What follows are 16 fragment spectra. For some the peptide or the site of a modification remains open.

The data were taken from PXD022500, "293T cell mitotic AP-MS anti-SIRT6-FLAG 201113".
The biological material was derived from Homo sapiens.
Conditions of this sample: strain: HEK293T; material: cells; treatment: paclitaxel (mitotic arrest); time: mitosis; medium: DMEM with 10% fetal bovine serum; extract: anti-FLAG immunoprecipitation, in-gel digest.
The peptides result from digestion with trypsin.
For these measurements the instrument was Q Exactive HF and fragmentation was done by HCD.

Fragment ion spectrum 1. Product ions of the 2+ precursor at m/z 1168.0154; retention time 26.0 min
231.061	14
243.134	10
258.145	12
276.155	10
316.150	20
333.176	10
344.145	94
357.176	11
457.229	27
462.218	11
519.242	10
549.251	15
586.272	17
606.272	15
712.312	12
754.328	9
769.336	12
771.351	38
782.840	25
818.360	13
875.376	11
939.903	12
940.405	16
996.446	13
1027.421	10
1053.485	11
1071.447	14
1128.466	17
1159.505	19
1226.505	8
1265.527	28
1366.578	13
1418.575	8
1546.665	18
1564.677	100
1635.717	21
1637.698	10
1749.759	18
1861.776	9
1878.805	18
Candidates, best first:
  DDIIENAPTTHTEEYSGE[Carbamidomethyl]EK (prob. 0.55)
  DDIIENAPTTHTEE[Carbamidomethyl]YSGEEK (prob. 0.05)
  DDIIENAPTTHTE[Carbamidomethyl]EYSGEEK (prob. 0.05)
Peak labels under the best match:
b_2+	231.061
internal-IE	243.134
y_2-H2O+	258.145
y_2+	276.155
a_3+	316.150
b_3+	344.145
internal-IEN	357.176
b_4+	457.229
y_3+	462.218
y_4+	519.242
b_5+	586.272
y_5+	606.272
b_7-NH3+	754.328
y_6+	769.336
b_7+	771.351
y_13++	782.840
y_14++	818.360
y_15++	875.376
y_16++	939.903
y_16++ M+1	940.405
y_17++	996.446
y_8+	1027.421
y_9+	1128.466
parent-NH3++	1159.505
y_10+	1265.527
y_11+	1366.578
y_13-H2O+	1546.665
y_13+	1564.677
y_14+	1635.717
y_15+	1749.759
y_16-NH3+	1861.776
y_16+	1878.805

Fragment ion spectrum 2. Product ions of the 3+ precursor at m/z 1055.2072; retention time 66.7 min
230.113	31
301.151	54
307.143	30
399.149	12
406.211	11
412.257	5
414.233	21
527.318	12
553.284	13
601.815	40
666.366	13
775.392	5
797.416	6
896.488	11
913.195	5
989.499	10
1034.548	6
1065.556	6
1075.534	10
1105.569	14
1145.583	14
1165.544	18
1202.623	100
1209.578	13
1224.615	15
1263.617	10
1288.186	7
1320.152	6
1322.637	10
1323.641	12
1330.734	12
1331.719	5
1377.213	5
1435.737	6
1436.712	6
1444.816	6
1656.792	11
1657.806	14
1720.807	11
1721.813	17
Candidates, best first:
  TQAILLEM[Oxidation]VGDLPDADIKPPENVLFVC[Carbamidomethyl]K, carrying a sodium ion in place of a proton (+21.982 Da) at an undetermined site (prob. 0.90)
Peak labels:
b_2+	230.113
b_3+	301.151
y_2+	307.143
internal-PDAD	399.149
y_3+	406.211
b_4+	414.233
b_5+	527.318
y_4+	553.284
y_10++	601.815
y_5+	666.366
y_9+	1105.569
b_11-CH4SO+	1145.583
y_10+	1202.623
b_11+	1209.578
b_16+	1720.807
b_16+ M+1	1721.813

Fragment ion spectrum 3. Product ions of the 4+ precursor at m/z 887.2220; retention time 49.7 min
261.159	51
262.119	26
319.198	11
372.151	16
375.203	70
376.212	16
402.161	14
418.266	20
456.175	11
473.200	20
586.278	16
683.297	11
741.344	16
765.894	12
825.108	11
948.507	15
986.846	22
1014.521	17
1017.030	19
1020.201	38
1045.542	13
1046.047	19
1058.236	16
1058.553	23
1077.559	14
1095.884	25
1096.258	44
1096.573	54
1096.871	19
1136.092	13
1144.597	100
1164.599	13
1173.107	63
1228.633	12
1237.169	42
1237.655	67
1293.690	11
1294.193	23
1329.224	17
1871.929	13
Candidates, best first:
  IFNITDNAAIKPGTPLYAAH[Carbamidomethyl]FRPGQYVDVTAK (prob. 0.20)
  IFNITDNAAIK[Carbamidomethyl]PGTPLYAAHFRPGQYVDVTAK (prob. 0.15)
Peak labels under the best match:
b_2+	261.159
y_3+	319.198
internal-DNAA	372.151
b_3+	375.203
internal-TDNA	402.161
y_4+	418.266
y_22+++	825.108
y_28+++	1020.201
y_18++	1045.542
y_18++ M+1	1046.047
y_10+	1077.559
y_21-NH3++	1164.599
y_21++	1173.107
y_22-NH3++	1228.633
y_22++	1237.169
y_23++	1293.690
y_23++ M+1	1294.193
y_24++	1329.224

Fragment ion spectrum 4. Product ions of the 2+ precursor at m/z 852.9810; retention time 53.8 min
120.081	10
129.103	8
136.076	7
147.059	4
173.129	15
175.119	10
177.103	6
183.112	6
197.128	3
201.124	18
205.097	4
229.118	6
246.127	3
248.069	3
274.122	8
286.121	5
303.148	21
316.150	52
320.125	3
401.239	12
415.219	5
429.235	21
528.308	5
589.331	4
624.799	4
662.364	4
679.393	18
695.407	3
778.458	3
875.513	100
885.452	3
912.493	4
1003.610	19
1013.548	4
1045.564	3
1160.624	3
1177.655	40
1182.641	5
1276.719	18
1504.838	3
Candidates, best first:
  SLDIVC[Propionamide]KPVPFFLR (prob. 0.90)
Peak labels:
imm. F	120.081
a_2+	173.129
y_1+	175.119
b_2-H2O+	183.112
internal-PV	197.128
b_2+	201.124
internal-LD	229.118
internal-VC[Propionamide]-CO	246.127
internal-VC[Propionamide]	274.122
internal-C[Propionamide]K	303.148
b_3+	316.150
a_4+	401.239
b_4+	429.235
b_5+	528.308
y_9++	589.331
y_5-NH3+	662.364
y_5+	679.393
y_11++	695.407
y_6+	778.458
y_7+	875.513
y_8+	1003.610
y_9-NH3+	1160.624
y_9+	1177.655
y_10+	1276.719
y_12+	1504.838

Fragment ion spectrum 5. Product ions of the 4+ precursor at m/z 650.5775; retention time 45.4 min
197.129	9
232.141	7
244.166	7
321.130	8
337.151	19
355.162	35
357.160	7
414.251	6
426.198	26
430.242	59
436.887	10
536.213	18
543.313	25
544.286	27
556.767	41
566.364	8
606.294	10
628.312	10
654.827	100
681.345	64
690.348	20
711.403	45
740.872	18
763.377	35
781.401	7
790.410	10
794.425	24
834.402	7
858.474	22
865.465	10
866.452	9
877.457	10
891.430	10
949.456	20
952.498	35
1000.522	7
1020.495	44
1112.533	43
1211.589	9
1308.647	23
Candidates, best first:
  KVWYE[Carbamidomethyl]WAVTAPVC[Carbamidomethyl]SAIHNPTGR (prob. 0.50)
  [Carbamidomethyl]-KVWYEWAVTAPVC[Carbamidomethyl]SAIHNPTGR (prob. 0.15)
  K[Carbamidomethyl]VWYEWAVTAPVC[Carbamidomethyl]SAIHNPTGR (prob. 0.10)
Peak labels under the best match:
internal-PV	197.129
y_2+	232.141
internal-PVC[Carbamidomethyl]	357.160
b_3+	414.251
y_4+	430.242
y_12+++	436.887
internal-WYE[Carbamidomethyl]	536.213
y_5+	544.286
y_10++	556.767
y_11++	606.294
internal-PVC[Carbamidomethyl]SAI	628.312
y_12++	654.827
y_6+	681.345
y_13++	690.348
y_14++	740.872
b_5+	763.377
y_15-H2O++	781.401
y_15++	790.410
y_7+	794.425
y_8+	865.465
b_6+	949.456
y_9+	952.498
b_7+	1020.495
y_10+	1112.533
y_11+	1211.589
y_12+	1308.647

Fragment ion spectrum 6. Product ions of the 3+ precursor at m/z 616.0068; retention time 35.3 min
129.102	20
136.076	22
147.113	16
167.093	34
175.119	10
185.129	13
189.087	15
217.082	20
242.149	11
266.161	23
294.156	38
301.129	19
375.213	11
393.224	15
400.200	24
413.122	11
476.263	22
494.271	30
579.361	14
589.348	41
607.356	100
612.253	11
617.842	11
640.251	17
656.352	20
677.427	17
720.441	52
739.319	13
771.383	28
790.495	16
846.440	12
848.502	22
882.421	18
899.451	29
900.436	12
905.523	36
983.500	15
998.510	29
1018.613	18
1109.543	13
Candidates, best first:
  [Carbamidomethyl]-HVVTLLQVQDC[Carbamidomethyl]HVLK (prob. 0.50)
  H[Carbamidomethyl]VVTLLQVQDC[Carbamidomethyl]HVLK (prob. 0.20)
Peak labels under the best match:
y_1-H2O+	129.102
y_1+	147.113
a_1+	167.093
internal-LQ	242.149
a_2+	266.161
b_2+	294.156
b_3-H2O+	375.213
b_3+	393.224
internal-DC[Carbamidomethyl]H	413.122
b_4-H2O+	476.263
b_4+	494.271
a_5+	579.361
b_5-H2O+	589.348
b_5+	607.356
y_5+	656.352
b_6+	720.441
y_6+	771.383
b_7+	848.502
y_7-NH3+	882.421
y_7+	899.451
y_8+	998.510
y_9-NH3+	1109.543

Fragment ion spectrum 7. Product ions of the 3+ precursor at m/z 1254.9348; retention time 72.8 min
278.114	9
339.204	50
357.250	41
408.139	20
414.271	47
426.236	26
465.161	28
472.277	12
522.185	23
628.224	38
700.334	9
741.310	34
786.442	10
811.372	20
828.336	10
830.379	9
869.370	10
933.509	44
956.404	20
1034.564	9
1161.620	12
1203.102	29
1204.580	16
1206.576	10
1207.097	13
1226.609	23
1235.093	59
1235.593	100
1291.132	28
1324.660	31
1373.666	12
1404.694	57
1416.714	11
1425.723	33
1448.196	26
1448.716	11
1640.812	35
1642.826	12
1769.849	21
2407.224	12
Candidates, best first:
  GYEDYLQSPLQPLM[Oxidation]DNLESQTYEVFEK[Carbamidomethyl]DPIK (prob. 0.50)
  GYEDYLQSPLQPLM[Oxidation]DNLESQTYEVFE[Carbamidomethyl]KDPIK (prob. 0.25)
Peak labels under the best match:
internal-PLQ	339.204
y_3+	357.250
internal-YED	408.139
internal-LQSP	426.236
b_4+	465.161
y_4+	472.277
b_5+	628.224
internal-PLM[Oxidation]DNL	700.334
b_6+	741.310
y_6+	786.442
b_7+	869.370
y_7+	933.509
b_8+	956.404
y_9+	1161.620
y_20-CH4SO++	1203.102
y_20++	1235.093
y_20++ M+1	1235.593
y_10+	1324.660
y_11+	1425.723
y_13+	1640.812
y_14+	1769.849

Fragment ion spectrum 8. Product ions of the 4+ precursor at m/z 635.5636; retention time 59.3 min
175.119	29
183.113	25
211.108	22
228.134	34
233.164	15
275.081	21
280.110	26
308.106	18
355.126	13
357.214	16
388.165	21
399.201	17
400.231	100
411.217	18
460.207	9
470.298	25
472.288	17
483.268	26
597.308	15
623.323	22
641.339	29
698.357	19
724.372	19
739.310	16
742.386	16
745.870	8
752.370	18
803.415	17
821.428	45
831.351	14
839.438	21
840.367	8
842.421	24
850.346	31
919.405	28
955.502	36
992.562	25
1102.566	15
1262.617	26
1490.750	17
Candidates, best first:
  LNC[Carbamidomethyl]FLEQDLKLDIPTGTT[Phospho]PQR (prob. 0.85)
Peak labels:
y_1+	175.119
b_2-NH3+	211.108
b_2+	228.134
internal-DLK	357.214
b_3+	388.165
y_3+	400.231
y_8-H2O++	460.207
internal-DLKL	470.298
y_4-H3PO4+	483.268
y_6-H3PO4+	641.339
y_6+	739.310
y_7-H3PO4+	742.386
y_8-H3PO4+	839.438
y_7+	840.367
y_8-H2O+	919.405

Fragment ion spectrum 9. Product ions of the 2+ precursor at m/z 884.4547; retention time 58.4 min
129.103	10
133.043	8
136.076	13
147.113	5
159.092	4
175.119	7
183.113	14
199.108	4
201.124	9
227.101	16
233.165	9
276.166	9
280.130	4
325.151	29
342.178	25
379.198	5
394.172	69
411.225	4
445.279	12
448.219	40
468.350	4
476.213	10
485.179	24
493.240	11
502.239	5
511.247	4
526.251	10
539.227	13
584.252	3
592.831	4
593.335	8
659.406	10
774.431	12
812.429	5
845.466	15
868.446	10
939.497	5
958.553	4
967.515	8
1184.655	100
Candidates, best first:
  D[Dehydrated]LNC[Carbamidomethyl]VPEIADTLGAVAK (prob. 0.85)
Peak labels:
y_1-H2O+	129.103
imm. C(cam)	133.043
y_1+	147.113
a_2+	183.113
internal-PE-CO	199.108
y_2-NH3+	201.124
internal-PE	227.101
b_3+	325.151
internal-PEIA	411.225
y_5+	445.279
b_4+	485.179
internal-PEIAD	526.251
b_5+	584.252
y_12++	592.831
y_7+	659.406
y_8+	774.431
y_9+	845.466
y_10+	958.553
y_12+	1184.655

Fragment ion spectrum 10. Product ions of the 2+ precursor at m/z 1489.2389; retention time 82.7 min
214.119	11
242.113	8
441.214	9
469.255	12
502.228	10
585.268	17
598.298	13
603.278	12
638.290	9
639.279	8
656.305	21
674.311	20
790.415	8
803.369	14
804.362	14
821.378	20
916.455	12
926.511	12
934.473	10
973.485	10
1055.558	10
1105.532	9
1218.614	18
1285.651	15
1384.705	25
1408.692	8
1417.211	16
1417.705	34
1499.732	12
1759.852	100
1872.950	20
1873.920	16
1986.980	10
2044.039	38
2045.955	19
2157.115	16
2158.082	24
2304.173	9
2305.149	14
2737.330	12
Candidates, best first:
  [Carbamidomethyl]-SPPYTAFLGNLPYDVTEESIKEFFR (prob. 0.85)
Peak labels:
a_2+	214.119
b_2+	242.113
y_3+	469.255
b_4+	502.228
b_5-H2O+	585.268
y_4+	598.298
b_5+	603.278
b_6-H2O+	656.305
b_6+	674.311
b_7-H2O+	803.369
b_7+	821.378
b_8-H2O+	916.455
y_7+	926.511
b_8+	934.473
b_9-H2O+	973.485
y_8+	1055.558
b_10+	1105.532
b_11+	1218.614
y_10+	1285.651
y_11+	1384.705
y_24-NH3++	1408.692
y_24++	1417.211
y_24++ M+1	1417.705
y_12+	1499.732
y_14+	1759.852
y_15+	1872.950
y_16+	1986.980
y_17+	2044.039
y_18+	2157.115
y_19+	2304.173

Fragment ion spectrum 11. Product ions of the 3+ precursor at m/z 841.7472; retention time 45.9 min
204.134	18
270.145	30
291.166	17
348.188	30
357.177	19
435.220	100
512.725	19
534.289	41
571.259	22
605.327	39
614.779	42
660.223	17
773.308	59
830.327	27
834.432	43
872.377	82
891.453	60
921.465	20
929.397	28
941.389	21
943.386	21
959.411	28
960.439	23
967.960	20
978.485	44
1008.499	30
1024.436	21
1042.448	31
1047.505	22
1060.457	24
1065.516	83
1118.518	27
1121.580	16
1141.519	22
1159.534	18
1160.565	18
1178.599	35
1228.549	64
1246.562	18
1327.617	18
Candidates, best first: no confident match

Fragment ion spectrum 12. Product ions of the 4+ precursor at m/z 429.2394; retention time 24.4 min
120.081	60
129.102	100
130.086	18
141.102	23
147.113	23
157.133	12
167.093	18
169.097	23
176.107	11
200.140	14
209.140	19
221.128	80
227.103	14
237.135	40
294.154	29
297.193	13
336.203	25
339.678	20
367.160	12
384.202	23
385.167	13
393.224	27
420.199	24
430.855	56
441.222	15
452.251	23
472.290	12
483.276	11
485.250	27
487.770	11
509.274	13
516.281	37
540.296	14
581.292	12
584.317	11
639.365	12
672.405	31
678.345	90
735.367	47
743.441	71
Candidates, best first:
  TFVHVVPAK[Carbamidomethyl]PEGTFK (prob. 0.70)
Peak labels:
imm. F	120.081
y_1-H2O+	129.102
y_1-NH3+	130.086
y_1+	147.113
a_2+	221.128
internal-VHV	336.203
y_6++	339.678
internal-FVH	384.202
y_4+	452.251
b_4+	485.250
y_9++	516.281
y_5+	581.292
b_5+	584.317
y_6+	678.345

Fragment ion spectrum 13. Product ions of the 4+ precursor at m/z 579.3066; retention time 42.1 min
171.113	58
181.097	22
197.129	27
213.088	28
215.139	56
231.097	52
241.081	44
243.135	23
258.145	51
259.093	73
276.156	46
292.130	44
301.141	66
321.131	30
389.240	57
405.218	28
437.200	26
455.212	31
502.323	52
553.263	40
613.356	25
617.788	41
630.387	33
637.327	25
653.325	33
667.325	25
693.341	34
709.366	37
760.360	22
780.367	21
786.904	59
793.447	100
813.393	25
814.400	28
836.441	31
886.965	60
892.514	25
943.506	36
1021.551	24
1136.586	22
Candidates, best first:
  GLEEITVH[Carbamidomethyl]NKDEVYQILEK (prob. 0.40)
  GLEEITVHNK[Carbamidomethyl]DEVYQILEK (prob. 0.30)
Peak labels under the best match:
b_2+	171.113
internal-IT-H2O	197.129
internal-IT	215.139
internal-EE-CO	231.097
internal-EE-H2O	241.081
internal-LE	243.135
y_2-H2O+	258.145
internal-EE	259.093
y_2+	276.156
internal-YQ	292.130
y_3+	389.240
y_4+	502.323
y_5-NH3+	613.356
y_5+	630.387
y_12++	786.904
y_6+	793.447
y_13++	836.441
y_14++	886.965
y_7+	892.514
y_15++	943.506
y_8+	1021.551
y_9+	1136.586

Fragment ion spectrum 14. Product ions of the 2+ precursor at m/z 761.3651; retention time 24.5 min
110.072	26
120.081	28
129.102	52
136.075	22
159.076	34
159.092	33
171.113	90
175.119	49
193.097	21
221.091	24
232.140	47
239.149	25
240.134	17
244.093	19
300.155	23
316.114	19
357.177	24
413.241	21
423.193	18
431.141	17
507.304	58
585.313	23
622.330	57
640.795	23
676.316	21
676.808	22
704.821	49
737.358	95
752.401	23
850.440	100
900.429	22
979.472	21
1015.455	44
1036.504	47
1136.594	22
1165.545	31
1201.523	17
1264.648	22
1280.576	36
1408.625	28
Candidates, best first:
  IGADEE[Carbamidomethyl]IDDFKGR (prob. 0.65)
  IGADE[Carbamidomethyl]EIDDFKGR (prob. 0.10)
Peak labels under the best match:
imm. F	120.081
b_2+	171.113
y_1+	175.119
y_2+	232.140
internal-GAD	244.093
internal-E[Carbamidomethyl]I	300.155
internal-EE[Carbamidomethyl]	316.114
b_4+	357.177
internal-DEE[Carbamidomethyl]	431.141
y_4+	507.304
y_5+	622.330
y_10++	640.795
y_11++	676.316
y_12++	704.821
y_6+	737.358
y_7+	850.440
y_8+	1036.504
y_9+	1165.545
y_10+	1280.576
y_12+	1408.625

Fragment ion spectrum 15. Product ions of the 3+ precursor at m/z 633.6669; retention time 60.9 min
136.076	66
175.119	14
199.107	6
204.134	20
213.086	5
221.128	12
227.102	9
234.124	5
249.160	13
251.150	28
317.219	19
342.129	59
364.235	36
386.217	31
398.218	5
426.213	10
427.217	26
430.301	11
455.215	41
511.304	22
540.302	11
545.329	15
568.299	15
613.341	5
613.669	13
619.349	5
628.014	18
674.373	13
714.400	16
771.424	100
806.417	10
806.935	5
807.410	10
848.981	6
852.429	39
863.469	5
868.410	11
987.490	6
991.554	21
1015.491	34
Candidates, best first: no peptide assigned

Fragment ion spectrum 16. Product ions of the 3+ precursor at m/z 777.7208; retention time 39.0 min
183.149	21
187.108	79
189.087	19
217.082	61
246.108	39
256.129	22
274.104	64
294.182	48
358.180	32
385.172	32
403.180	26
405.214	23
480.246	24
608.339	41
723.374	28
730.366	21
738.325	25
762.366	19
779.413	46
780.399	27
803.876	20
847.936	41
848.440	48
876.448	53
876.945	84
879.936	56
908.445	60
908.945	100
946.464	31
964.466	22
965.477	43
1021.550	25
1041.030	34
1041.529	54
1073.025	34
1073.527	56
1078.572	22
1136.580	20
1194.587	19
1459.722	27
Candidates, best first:
  SVSELPIM[Oxidation]HQDWLNGKE[Carbamidomethyl]FK (prob. 0.15)
  SVSELPIM[Oxidation]H[Carbamidomethyl]QDWLNGKEFK (prob. 0.10)
  SVSELPIM[Oxidation]HQDWLNGK[Carbamidomethyl]EFK (prob. 0.10)
Peak labels under the best match:
b_2+	187.108
b_3-H2O+	256.129
y_2+	294.182
internal-PIM[Oxidation]	358.180
b_4-H2O+	385.172
b_4+	403.180
y_3+	480.246
y_4+	608.339
internal-PIM[Oxidation]HQD	738.325
y_6+	779.413
y_14-CH4SO++	876.448
y_14-CH4SO++ M+1	876.945
y_14++	908.445
y_14++ M+1	908.945
y_17-CH4SO++	1041.030
y_17-CH4SO++ M+1	1041.529
y_17++	1073.025
y_17++ M+1	1073.527
y_8+	1078.572